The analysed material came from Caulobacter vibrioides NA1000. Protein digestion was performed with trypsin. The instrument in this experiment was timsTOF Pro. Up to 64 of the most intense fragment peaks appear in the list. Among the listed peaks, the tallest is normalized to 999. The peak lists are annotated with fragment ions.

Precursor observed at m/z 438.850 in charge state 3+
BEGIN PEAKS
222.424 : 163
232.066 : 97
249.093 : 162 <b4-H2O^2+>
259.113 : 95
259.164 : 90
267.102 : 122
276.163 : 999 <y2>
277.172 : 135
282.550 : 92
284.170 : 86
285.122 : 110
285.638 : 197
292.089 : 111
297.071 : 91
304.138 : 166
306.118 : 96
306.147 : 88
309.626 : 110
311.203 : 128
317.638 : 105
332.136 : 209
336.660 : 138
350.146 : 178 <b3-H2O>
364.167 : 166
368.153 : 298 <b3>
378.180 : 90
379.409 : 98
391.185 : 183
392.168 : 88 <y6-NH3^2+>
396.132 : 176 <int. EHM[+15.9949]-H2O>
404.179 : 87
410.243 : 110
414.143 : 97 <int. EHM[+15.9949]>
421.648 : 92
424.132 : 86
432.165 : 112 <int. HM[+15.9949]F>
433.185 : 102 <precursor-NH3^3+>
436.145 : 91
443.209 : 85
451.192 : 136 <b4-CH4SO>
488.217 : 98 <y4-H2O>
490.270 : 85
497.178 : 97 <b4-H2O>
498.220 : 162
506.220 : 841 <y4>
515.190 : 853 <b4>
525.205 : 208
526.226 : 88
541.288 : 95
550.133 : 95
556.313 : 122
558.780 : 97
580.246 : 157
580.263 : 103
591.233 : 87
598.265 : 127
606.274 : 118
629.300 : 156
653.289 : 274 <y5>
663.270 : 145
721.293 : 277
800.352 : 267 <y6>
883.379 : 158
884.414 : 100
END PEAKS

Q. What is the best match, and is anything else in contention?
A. TEHM[+15.9949]FFDDTR [99%]